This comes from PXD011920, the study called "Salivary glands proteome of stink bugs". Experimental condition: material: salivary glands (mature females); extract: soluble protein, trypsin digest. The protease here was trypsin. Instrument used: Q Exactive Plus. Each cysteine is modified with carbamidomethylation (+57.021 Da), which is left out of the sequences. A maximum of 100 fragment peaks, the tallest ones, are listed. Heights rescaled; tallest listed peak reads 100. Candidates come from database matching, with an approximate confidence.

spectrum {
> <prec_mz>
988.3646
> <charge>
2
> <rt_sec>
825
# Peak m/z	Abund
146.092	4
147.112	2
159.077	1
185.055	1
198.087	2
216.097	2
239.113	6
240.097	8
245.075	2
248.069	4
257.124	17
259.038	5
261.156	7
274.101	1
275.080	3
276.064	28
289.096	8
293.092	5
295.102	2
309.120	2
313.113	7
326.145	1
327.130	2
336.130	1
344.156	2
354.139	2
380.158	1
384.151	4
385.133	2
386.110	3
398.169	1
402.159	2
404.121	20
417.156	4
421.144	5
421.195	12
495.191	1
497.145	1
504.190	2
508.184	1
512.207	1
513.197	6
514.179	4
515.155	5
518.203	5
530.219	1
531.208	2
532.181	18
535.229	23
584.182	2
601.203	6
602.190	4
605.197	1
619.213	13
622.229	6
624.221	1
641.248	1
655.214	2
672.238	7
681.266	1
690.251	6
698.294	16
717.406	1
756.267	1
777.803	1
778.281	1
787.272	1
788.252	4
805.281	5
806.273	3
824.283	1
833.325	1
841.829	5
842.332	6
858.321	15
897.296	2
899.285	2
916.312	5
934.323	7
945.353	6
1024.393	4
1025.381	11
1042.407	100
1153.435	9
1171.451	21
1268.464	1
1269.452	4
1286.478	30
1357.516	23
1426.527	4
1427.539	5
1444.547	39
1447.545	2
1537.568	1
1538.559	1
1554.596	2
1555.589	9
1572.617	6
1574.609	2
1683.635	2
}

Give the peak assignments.
1042.407	y8
1444.547	y12
1286.478	y10
276.064	b2
1357.516	y11
535.229	y4
1171.451	y9
404.121	b3
532.181	b4
257.124	internal-QQ
698.294	y5
858.321	y6
619.213	b5
1025.381	y8-NH3
1153.435	y9-H2O
1555.589	y13-NH3
289.096	internal-CQ
261.156	y2
934.323	b8
672.238	b6-H2O
1572.617	y13
513.197	y8-NH3++
622.229	internal-PSCYN
945.353	y7
601.203	b5-H2O
690.251	b6
842.332	y14-H2O++ M+1
805.281	b7
916.312	b8-H2O
518.203	y4-NH3
1427.539	y12-H2O M+1
841.829	y14-H2O++
515.155	b4-NH3
1024.393	y8-H2O
248.069	a2
602.190	b5-NH3
1426.527	y12-H2O
788.252	b7-NH3
417.156	internal-CQQ
1269.452	y10-NH3
386.110	b3-H2O
275.080	internal-NC
216.097	internal-QS
147.112	y1
1554.596	y13-H2O
402.159	internal-QSAD
198.087	internal-QS-H2O
245.075	internal-DE
1683.635	y14-NH3
344.156	internal-QQS
504.190	a4
326.145	internal-QQS-H2O
787.272	b7-H2O
1268.464	y10-H2O
508.184	internal-PSCY
681.266	y5-NH3
274.101	internal-SAD
777.803	y13-H2O++
159.077	internal-SA

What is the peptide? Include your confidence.
DCQQSADEPSCYNCNK (confident)

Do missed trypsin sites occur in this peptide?
It has none.